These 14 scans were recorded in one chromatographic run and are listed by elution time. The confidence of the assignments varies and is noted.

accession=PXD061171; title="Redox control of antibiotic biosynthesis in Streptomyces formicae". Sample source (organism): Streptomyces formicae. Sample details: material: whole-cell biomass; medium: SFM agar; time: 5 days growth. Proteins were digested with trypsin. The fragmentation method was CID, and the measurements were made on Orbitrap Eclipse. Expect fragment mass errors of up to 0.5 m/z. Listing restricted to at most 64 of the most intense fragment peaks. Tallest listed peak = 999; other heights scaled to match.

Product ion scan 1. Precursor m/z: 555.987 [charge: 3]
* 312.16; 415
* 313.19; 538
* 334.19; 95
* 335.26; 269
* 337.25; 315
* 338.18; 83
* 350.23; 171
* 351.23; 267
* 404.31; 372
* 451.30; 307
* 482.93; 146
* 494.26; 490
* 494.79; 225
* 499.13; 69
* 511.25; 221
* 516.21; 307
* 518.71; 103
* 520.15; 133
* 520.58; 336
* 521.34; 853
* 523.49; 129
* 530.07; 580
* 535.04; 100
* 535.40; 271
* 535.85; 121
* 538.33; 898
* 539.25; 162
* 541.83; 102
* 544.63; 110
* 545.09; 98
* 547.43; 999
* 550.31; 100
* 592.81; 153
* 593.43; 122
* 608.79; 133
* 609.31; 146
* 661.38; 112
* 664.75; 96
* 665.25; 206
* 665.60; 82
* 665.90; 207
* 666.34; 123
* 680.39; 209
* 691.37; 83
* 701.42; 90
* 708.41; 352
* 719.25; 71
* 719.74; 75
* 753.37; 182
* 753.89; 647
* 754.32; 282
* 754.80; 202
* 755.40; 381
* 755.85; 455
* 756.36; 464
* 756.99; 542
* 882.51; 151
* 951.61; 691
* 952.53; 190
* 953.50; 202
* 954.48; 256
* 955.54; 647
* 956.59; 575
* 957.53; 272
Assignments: no ion series assigned
Best hit: no confident match

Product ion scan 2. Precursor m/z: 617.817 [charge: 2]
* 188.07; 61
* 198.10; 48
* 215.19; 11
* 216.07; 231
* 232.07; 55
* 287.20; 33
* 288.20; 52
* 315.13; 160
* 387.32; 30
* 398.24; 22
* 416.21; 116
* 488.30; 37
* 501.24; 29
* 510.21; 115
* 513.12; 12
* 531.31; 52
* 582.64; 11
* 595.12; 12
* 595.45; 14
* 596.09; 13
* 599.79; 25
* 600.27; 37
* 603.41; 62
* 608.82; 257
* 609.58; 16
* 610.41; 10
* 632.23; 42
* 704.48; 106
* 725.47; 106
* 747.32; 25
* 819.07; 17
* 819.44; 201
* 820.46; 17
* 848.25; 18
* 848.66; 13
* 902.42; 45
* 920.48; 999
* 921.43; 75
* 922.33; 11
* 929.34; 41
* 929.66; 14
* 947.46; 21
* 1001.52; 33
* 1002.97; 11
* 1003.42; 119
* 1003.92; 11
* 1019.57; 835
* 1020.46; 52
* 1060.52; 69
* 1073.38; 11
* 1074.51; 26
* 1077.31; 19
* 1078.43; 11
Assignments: no ion series assigned
Best hit: not identified

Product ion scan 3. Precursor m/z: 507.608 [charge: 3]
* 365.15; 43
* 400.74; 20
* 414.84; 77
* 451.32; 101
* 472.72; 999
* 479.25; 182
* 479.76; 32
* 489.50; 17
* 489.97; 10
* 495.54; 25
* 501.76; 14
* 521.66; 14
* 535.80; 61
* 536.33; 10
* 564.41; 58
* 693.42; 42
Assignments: no ion series assigned
Best hit: no reliable match

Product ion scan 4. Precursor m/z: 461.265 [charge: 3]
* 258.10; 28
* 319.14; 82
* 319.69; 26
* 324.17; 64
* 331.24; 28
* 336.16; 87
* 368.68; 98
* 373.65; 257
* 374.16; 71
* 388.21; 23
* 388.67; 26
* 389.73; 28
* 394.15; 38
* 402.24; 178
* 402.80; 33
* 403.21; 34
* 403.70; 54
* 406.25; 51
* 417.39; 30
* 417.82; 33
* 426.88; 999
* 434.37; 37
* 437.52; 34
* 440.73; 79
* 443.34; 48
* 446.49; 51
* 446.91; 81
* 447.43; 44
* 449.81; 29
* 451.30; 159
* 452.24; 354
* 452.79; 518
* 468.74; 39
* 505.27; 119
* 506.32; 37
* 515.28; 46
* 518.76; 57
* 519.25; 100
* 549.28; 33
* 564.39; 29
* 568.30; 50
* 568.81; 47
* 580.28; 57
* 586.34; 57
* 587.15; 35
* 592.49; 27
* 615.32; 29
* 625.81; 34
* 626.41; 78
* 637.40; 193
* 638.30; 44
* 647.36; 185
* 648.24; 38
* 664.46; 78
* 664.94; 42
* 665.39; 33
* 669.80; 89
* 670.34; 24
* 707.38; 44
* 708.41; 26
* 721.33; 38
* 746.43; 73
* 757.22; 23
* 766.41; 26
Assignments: no ion series assigned
Best hit: no confident match

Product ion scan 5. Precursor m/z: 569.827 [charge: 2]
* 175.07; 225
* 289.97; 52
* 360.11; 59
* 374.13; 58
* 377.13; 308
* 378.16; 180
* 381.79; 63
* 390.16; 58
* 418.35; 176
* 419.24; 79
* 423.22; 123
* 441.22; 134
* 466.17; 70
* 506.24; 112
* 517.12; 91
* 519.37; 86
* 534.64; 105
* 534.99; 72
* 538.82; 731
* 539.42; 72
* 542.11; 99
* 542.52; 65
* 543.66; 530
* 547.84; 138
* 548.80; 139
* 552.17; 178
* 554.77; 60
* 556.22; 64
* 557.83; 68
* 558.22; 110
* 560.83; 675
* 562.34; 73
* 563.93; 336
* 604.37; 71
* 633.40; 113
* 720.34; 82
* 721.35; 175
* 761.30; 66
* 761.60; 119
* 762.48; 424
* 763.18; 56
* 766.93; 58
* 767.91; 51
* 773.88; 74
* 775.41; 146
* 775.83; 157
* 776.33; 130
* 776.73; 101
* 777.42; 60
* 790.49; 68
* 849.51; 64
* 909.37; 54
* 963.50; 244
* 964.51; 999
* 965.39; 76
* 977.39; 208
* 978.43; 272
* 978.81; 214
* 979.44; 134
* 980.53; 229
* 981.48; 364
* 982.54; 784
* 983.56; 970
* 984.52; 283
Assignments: no ion series assigned
Best hit: no confident match

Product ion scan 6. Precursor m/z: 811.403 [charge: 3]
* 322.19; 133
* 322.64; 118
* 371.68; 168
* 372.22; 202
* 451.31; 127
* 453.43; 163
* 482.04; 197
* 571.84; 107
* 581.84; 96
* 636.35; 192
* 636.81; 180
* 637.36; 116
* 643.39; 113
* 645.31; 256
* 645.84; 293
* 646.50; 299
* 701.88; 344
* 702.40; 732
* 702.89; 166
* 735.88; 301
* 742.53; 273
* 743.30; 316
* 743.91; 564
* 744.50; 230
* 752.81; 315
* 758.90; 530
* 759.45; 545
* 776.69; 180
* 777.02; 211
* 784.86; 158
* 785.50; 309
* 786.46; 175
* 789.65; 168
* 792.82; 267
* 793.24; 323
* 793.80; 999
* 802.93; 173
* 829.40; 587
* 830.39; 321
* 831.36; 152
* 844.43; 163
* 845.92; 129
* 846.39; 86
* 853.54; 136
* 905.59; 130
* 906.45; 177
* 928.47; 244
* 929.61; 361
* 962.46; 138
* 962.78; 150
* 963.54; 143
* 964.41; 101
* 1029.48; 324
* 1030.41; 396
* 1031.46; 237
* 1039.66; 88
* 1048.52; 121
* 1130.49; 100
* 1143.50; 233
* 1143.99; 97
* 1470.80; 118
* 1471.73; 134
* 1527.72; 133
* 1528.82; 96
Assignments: no ion series assigned
Best hit: unidentified

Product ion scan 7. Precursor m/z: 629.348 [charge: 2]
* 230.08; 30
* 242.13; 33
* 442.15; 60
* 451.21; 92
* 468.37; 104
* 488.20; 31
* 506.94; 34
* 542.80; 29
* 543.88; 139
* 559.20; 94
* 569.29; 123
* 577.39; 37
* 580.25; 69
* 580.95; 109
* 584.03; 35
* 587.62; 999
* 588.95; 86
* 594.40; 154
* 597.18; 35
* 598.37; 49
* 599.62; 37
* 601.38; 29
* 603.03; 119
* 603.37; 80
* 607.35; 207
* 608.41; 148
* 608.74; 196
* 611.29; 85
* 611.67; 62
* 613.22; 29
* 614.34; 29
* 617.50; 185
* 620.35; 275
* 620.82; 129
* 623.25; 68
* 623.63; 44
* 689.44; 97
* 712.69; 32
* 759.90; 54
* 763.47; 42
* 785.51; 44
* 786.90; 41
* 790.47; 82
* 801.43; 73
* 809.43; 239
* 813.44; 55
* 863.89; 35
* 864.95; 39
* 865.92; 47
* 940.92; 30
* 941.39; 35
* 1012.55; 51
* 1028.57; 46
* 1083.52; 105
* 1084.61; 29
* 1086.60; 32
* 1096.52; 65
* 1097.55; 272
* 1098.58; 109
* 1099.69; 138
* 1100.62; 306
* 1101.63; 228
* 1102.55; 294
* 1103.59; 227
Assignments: 620.35 (parent-H2O++), 569.29 (b_2), 1083.52 (b_7), 468.37 (b_1), 689.44 (y_6), 790.47 (y_7), 813.44 (b_4), 1012.55 (b_6), 785.51 (a_4), 941.39 (b_5), 1084.61 (b_7 iso1)
Best hit: (tmtpro)-YTPFQAAR
Confidence: good
Close rivals: none close
Chemical formula: C52[13C]7H89N13[15N]2O15
Explained intensity: 14%
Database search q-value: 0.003

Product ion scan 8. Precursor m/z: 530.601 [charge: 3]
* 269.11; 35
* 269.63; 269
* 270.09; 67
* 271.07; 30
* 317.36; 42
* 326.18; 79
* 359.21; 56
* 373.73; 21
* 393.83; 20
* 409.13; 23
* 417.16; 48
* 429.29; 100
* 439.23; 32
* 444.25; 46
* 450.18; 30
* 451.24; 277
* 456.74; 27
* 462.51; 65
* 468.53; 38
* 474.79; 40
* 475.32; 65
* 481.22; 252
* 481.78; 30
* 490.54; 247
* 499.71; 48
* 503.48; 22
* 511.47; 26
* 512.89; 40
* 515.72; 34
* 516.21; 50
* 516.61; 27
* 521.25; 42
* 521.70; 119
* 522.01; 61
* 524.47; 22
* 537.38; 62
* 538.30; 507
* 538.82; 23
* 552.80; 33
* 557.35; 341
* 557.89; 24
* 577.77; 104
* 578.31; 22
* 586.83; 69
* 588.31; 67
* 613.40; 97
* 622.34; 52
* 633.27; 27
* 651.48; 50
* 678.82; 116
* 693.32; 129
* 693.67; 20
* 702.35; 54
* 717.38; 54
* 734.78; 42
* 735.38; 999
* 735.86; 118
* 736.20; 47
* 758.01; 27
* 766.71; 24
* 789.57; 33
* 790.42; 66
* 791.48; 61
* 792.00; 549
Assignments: no ion series assigned
Best hit: no confident match

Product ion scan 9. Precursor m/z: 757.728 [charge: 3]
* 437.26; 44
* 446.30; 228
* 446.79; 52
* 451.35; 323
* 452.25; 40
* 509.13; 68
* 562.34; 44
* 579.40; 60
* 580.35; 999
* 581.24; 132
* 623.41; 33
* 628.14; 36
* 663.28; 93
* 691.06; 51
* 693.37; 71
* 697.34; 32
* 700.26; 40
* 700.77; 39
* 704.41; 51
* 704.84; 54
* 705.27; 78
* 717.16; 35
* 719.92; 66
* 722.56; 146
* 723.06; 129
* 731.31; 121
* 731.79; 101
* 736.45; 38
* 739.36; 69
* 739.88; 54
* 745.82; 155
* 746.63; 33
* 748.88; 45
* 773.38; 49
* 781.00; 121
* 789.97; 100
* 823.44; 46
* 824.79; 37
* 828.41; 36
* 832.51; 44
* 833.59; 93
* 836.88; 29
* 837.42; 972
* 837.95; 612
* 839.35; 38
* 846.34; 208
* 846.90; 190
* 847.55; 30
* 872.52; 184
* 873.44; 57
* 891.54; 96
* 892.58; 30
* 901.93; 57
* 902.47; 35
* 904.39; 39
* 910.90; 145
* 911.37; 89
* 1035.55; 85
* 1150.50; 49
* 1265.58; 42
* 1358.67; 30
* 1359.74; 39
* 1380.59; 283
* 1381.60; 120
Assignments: no ion series assigned
Best hit: unidentified

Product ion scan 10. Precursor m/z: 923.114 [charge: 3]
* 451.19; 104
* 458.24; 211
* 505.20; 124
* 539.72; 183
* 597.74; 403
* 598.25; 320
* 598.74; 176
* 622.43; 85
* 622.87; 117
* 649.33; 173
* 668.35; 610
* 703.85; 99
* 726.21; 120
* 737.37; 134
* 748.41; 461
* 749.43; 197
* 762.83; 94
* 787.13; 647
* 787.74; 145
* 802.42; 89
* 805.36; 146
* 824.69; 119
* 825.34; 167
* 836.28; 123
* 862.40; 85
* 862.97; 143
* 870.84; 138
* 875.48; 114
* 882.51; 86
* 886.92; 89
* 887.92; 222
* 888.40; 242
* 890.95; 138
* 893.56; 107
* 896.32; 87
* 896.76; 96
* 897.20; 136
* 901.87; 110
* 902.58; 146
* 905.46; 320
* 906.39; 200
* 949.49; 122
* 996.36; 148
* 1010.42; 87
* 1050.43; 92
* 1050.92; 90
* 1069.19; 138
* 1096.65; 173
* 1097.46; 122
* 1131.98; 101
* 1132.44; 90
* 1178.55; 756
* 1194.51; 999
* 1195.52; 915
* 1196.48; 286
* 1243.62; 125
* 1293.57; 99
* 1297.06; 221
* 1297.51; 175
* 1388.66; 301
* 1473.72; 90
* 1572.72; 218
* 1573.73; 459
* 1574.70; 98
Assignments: no ion series assigned
Best hit: none found

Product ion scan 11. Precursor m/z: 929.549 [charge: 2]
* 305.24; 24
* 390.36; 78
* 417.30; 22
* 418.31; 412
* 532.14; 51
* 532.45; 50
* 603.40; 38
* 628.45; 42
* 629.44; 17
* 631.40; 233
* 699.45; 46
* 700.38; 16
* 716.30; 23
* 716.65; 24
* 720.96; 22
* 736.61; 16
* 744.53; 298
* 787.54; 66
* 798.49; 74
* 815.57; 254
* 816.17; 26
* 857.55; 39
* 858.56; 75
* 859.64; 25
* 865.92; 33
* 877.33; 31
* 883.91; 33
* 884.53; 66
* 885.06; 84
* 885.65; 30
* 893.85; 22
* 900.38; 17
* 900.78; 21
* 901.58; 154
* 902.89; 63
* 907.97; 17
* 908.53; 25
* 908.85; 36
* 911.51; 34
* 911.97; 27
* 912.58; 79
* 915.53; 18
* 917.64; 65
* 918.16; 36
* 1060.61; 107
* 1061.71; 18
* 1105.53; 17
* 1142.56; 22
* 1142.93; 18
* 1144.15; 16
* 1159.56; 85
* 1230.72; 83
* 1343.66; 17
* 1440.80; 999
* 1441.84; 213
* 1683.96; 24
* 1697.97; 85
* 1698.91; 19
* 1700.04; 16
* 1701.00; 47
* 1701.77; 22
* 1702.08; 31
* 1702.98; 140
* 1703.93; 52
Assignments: no ion series assigned
Best hit: no peptide assigned

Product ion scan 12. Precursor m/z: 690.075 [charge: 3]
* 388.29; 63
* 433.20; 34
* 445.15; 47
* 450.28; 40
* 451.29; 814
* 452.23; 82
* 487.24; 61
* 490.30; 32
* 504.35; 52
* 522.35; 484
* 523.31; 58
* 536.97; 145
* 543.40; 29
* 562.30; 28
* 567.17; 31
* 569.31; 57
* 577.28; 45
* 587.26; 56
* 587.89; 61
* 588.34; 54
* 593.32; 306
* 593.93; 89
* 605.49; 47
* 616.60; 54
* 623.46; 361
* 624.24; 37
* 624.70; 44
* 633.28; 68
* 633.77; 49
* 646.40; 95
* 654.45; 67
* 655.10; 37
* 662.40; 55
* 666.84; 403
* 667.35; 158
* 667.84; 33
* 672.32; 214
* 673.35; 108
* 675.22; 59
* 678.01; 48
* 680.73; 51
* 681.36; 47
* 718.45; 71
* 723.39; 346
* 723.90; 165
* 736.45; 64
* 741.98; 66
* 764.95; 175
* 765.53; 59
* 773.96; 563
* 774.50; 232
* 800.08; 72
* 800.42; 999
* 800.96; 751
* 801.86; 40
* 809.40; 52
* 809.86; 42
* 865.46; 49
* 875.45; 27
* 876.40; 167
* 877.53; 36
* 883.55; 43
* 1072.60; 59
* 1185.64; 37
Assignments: 800.42 (b_12-H2O++), 451.29 (y_1), 773.96 (b_11++), 522.35 (y_2), 666.84 (b_9++), 623.46 (y_3), 723.39 (b_10++), 593.32 (b_8++), 764.95 (b_11-H2O++), 876.40 (b_5), 536.97 (b_7++), 646.40 (y_9++), 452.23 (y_1 iso1), 718.45 (y_4-H2O), 736.45 (y_4), 487.24 (b_6++), 1072.60 (b_7), 523.31 (y_2 iso1), 662.40 (b_3), 504.35 (y_2-H2O), 883.55 (y_5), 1185.64 (b_8), 877.53 (b_5 iso1)
Best hit: (tmtpro)-EMPDVPVLFLTAK(tmtpro)
Confidence: firm
Close rivals: none close
Chemical formula: C84[13C]14H160N16[15N]4O25S
Explained intensity: 62%
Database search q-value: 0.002

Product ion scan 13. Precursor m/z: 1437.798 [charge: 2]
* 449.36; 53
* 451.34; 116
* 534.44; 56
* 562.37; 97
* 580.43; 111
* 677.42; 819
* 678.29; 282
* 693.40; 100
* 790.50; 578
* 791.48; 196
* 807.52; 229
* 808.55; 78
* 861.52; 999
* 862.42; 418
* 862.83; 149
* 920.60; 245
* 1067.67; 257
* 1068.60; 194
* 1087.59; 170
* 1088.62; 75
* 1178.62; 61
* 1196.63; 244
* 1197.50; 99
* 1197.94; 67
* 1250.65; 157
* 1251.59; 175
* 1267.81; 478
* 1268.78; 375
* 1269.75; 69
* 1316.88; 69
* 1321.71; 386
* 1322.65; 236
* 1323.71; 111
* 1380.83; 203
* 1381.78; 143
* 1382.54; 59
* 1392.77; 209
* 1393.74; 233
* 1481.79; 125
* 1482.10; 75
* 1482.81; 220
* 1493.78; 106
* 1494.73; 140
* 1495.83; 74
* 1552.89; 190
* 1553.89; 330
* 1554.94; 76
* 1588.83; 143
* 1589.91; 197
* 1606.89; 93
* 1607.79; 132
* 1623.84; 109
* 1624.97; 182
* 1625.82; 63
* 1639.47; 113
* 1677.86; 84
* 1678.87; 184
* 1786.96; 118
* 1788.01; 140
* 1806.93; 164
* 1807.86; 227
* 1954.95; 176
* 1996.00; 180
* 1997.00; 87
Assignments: no ion series assigned
Best hit: no reliable match

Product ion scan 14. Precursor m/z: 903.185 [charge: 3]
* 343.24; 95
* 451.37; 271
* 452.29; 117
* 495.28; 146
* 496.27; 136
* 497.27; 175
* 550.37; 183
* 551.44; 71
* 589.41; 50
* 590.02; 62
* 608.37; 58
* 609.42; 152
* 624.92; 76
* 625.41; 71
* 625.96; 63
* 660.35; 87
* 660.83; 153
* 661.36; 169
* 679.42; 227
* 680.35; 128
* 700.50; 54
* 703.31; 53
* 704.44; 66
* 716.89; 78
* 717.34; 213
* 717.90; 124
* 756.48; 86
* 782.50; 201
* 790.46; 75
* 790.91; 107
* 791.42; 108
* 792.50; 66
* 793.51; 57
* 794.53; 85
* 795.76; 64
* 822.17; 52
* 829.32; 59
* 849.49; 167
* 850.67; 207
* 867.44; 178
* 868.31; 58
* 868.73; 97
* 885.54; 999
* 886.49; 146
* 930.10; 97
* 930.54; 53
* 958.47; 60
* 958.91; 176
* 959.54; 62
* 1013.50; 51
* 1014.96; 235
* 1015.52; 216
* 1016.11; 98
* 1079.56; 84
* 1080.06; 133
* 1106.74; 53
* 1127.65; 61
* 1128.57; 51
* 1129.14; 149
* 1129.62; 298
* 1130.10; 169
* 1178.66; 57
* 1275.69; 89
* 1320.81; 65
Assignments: no ion series assigned
Best hit: unknown